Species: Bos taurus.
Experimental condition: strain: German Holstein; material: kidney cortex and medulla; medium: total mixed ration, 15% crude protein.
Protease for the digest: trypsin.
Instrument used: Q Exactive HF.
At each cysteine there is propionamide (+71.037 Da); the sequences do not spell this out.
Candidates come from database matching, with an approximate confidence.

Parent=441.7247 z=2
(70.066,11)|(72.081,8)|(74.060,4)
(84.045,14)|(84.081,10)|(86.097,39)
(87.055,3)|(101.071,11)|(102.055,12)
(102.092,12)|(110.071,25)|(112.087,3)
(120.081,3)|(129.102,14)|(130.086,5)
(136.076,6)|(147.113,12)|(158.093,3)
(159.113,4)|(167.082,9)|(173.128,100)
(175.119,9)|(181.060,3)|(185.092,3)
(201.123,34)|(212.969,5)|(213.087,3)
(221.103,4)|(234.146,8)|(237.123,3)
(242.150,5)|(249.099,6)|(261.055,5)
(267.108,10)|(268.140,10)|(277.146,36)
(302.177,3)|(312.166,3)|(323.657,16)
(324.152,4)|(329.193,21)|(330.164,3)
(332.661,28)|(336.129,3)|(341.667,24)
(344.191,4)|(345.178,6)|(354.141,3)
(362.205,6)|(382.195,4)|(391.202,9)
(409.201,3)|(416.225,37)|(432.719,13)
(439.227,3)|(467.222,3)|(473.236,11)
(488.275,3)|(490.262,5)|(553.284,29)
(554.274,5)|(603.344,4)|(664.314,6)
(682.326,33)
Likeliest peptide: TVEHSPGR (confidence 99%)
Modified residues: none
Molecular formula: C36H59N13O13
Precursor mass error: -0.8 ppm
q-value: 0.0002
Protein match: Protein FAM151A (FAM151A, F1N3E9)
Protein positions: 539-546
Neutral mass: 881.435 Da
Peaks accounted for:
* 70.066 = imm. P
* 72.081 = imm. V
* 74.060 = a1
* 84.045 = imm. E-H2O
* 102.055 = imm. E
* 110.071 = imm. H
* 112.087 = imm. R-NH3
* 158.093 = y1-NH3
* 167.082 = internal-SP-H2O
* 173.128 = a2
* 175.119 = y1
* 185.092 = internal-SP
* 201.123 = b2
* 249.099 = internal-EH-H2O
* 267.108 = internal-EH
* 268.140 = y5-H2O++
* 277.146 = y5++
* 312.166 = y3-NH3
* 329.193 = y3
* 330.164 = b3
* 332.661 = y6-H2O++
* 336.129 = internal-EHS-H2O
* 341.667 = y6++
* 354.141 = internal-EHS
* 382.195 = y7-H2O++
* 391.202 = y7++
* 416.225 = y4
* 432.719 = parent-H2O++
* 439.227 = a4
* 467.222 = b4
* 553.284 = y5
* 664.314 = y6-H2O
* 682.326 = y6